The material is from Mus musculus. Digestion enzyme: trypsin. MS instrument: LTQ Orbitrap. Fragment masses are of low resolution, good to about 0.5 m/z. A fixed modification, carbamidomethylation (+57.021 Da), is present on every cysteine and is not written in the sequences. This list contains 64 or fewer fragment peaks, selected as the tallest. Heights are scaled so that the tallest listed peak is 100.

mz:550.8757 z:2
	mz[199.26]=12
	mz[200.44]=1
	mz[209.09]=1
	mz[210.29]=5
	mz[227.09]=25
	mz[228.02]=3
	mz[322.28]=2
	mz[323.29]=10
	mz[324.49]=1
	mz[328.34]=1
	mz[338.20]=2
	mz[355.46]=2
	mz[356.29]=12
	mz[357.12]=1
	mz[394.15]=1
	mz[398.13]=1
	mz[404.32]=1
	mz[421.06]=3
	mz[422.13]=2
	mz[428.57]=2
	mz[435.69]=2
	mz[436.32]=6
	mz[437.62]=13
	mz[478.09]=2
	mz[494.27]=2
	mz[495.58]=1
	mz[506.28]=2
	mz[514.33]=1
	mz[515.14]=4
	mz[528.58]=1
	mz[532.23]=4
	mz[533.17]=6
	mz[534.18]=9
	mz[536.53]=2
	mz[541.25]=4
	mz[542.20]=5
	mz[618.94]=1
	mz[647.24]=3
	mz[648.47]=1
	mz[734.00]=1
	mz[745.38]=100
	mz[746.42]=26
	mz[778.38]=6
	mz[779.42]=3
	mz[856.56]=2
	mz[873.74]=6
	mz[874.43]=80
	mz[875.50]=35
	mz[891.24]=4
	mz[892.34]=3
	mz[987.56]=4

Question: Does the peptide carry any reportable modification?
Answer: Yes, it is modified: a heavy SILAC label on K10.

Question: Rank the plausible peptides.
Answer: LLEPVLLLGK[+6.0201] [near certain]

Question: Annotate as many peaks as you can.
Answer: y7 at 745.38 | y8 at 874.43 | y8 iso1 at 875.50 | y7 iso1 at 746.42 | b2 at 227.09 | y8^2+ at 437.62 | b3 at 356.29 | a2 at 199.26 | y3 at 323.29 | b5-18 at 534.18 | b7 at 778.38 | y4 at 436.32 | y9 at 987.56 | y5-17 at 532.23 | b6-18 at 647.24 | b7 iso1 at 779.42 | b3-18 at 338.20 | y9^2+ at 494.27 | b3 iso1 at 357.12

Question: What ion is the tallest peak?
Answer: m/z 745.38 is y7: the last 7 residues (PVLLLGK), charge 1+.

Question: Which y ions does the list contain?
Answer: y3, y4, y7, y8 and y9.

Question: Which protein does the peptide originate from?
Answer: Small ribosomal subunit protein uS9 (Rps16, P14131), residues 51 to 60.